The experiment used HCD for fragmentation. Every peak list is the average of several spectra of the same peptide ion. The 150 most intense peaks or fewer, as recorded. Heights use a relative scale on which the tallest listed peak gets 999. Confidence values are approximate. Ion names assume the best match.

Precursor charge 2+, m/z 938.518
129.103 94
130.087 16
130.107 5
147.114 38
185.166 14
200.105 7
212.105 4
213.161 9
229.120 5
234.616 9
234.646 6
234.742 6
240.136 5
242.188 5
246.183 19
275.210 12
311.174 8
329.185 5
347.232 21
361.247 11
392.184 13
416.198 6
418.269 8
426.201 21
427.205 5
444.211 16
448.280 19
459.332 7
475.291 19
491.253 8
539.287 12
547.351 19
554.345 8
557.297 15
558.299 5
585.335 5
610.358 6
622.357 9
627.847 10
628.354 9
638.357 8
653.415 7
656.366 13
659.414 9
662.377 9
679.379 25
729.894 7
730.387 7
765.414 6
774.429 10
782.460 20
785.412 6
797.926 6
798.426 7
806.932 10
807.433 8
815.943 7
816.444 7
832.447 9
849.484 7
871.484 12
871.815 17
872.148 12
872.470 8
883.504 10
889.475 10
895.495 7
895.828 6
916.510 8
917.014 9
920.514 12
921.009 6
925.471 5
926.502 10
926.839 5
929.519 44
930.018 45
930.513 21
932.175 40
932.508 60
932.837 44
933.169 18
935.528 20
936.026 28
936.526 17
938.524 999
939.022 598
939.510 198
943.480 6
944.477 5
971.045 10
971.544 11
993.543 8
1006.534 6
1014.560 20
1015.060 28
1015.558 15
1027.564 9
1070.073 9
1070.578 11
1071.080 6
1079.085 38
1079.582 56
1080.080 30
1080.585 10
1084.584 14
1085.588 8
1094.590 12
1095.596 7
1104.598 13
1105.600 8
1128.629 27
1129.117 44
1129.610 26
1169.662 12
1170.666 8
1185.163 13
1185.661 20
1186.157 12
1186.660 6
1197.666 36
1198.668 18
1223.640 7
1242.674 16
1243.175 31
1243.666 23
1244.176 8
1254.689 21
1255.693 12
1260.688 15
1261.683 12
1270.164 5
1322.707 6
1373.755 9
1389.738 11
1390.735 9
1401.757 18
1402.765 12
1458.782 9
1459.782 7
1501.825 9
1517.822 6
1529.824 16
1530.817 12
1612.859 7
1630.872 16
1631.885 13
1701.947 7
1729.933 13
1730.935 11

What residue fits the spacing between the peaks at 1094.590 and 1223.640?
The two peaks differ by 129.050; this matches glutamate (E), residue mass 129.043.

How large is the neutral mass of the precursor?
From (m/z − 1.00728) × 2 we get 1875.021 Da.

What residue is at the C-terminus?
Lysine, written K.

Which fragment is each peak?
- y1, 147.114
- y2, 246.183
- y3, 347.232
- y4, 418.269
- y5, 475.291
- y6, 622.357
- y7, 679.379
- y9, 849.484
- y11, 993.543
- y12, 1094.590
- y13, 1223.640
- y14, 1322.707
- y17 2+, 832.447
- b2, 213.161
- b5, 554.345
- b6, 653.415
- b7, 782.460
- b8, 883.504
- b10, 1027.564
- b11, 1084.584
- b12, 1197.666
- b13, 1254.689
- b13 2+, 627.847
- b14, 1401.757
- b15, 1458.782
- b15 2+, 729.894
- b16, 1529.824
- b16 2+, 765.414
- b17, 1630.872
- b17 2+, 815.943
- b18, 1729.933
- y1-H2O, 129.103
- y1-NH3, 130.087
- y12-NH3 2+, 539.287
- b17-H2O, 1612.859
- b17-H2O 2+, 806.932
- a2, 185.166
- a12, 1169.662
- a14, 1373.755
- a16, 1501.825
- a18, 1701.947
- precursor-H2O 2+, 929.519
- precursor 2+, 938.524
- internal-GATV, 329.185
- y1-H2O isotope, 130.107
- b13 2+ isotope, 628.354
- b15 2+ isotope, 730.387
- b17-H2O 2+ isotope, 807.433
- b17 2+ isotope, 816.444
- precursor-H2O 2+ isotope, 930.018
- precursor-H2O 2+ 2nd isotope, 930.513
- precursor 2+ isotope, 939.022
- precursor 2+ 2nd isotope, 939.510
- b11 isotope, 1085.588
- y12 isotope, 1095.596
- a12 isotope, 1170.666
- b12 isotope, 1198.668
- b13 isotope, 1255.693
- b14 isotope, 1402.765
- b15 isotope, 1459.782
- b16 isotope, 1530.817
- b17 isotope, 1631.885
- b18 isotope, 1730.935

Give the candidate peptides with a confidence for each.
  VIANRVETGSGIGFGATVK, secure, 99%

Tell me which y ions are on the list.
y1, y2, y3, y4, y5, y6, y7, y9, y11, y12, y13, y14 and y17.

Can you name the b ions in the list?
b2, b5, b6, b7, b8, b10, b11, b12, b13, b14, b15, b16, b17 and b18.

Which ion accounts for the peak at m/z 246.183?
The ion y2 gives the peak at m/z 246.183; it corresponds to the last 2 residues (VK), charge 1+.